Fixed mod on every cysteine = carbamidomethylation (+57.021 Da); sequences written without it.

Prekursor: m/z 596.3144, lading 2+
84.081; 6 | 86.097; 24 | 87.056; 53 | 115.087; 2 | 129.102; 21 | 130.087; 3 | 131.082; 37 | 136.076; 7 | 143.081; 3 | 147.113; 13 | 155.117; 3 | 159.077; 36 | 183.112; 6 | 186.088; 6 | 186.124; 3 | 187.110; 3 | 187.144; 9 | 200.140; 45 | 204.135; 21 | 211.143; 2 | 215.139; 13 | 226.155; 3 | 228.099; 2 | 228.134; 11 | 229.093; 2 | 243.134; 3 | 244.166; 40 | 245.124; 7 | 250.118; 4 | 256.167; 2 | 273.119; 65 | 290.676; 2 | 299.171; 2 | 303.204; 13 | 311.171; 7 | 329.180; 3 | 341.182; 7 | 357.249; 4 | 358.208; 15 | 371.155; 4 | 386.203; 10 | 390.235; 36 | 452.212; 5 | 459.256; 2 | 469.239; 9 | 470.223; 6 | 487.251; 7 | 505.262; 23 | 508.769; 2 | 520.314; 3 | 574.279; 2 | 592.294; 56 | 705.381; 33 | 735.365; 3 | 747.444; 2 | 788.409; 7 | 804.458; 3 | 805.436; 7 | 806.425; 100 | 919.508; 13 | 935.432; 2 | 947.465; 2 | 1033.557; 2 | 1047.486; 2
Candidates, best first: {"SANITISN[Deamidated]SVGK": "99%"}
Mods: deamidation on N8; Theoretical neutral mass: 1190.6143 Da; Error: -0.0 ppm; Intensity explained: 85%; Bonds covered: 10 of 11; Precursor neutral mass: 1190.614 Da
Peak identities: 806.425 -> y8, 273.119 -> b3, 592.294 -> y6, 87.056 -> Imm-N, 200.140 -> internal-NI-CO, 131.082 -> a2, 159.077 -> b2, 390.235 -> y4, 705.381 -> y7, 86.097 -> Imm-L/I, 505.262 -> y5, 129.102 -> y1-H2O, 204.135 -> y2, 358.208 -> a4, 303.204 -> y3, 147.113 -> y1, 215.139 -> internal-IT, 919.508 -> y9, 228.134 -> internal-NI, 386.203 -> b4, 187.144 -> internal-IT-CO, 469.239 -> b5-H2O, 788.409 -> y8-H2O, 311.171 -> internal-NIT-H2O, 245.124 -> a3, 487.251 -> b5, 186.088 -> internal-AN, 84.081 -> Imm-K-NH3, 470.223 -> b5-NH3, 186.124 -> y2-H2O, 130.087 -> y1-NH3, 329.180 -> internal-NIT, 187.110 -> y2-NH3, 1033.557 -> y10, 574.279 -> y6-H2O, 299.171 -> internal-ANI, 459.256 -> a5, 508.769 -> y10-NH3²⁺

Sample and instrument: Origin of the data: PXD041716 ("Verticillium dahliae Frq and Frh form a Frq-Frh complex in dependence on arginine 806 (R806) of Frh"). The sample was taken from Verticillium dahliae JR2. The protease used was trypsin. Mass spectrometer used: Q Exactive HF. Note that fragments of known charge are reported as if singly charged.